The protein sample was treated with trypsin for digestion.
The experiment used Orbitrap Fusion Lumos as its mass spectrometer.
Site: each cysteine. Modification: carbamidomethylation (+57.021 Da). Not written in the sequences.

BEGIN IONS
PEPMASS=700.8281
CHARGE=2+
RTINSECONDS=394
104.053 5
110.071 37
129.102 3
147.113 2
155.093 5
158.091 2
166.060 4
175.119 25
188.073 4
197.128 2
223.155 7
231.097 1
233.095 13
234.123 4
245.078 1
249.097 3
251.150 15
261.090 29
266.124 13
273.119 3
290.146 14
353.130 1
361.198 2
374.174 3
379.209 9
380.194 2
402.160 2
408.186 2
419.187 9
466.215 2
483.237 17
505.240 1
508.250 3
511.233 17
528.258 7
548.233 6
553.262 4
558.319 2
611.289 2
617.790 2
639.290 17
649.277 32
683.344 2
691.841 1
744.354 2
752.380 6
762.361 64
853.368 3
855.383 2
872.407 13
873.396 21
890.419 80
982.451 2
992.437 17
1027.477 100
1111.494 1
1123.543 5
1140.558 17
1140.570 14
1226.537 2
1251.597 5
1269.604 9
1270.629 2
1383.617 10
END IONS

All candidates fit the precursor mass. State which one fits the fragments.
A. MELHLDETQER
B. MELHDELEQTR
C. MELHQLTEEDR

(C)
Ion matches (b and y): 9 for A, 9 for B and 16 for C.

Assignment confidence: 0.99
Explained peaks:
1027.477 y_8
890.419 y_7
762.361 y_6
110.071 imm H
649.277 y_5
261.090 b_2
175.119 y_1
873.396 y_7-NH3
483.237 a_4
511.233 b_4
639.290 b_5
251.150 internal-LH
290.146 y_2
1140.570 y_9
872.407 y_7-H2O
266.124 internal-HQ
233.095 a_2
419.187 y_3
379.209 internal-LHQ
1269.604 y_10
223.155 internal-LH-CO
548.233 y_4
752.380 b_6
1251.597 y_10-H2O
104.053 imm M
1123.543 y_9-NH3
508.250 internal-ELHQ
374.174 b_3
273.119 y_2-NH3
380.194 internal-ELH
158.091 y_1-NH3
744.354 y_6-H2O
402.160 y_3-NH3
1226.537 b_10
245.078 internal-ED
505.240 y_8-H2O++
231.097 internal-TE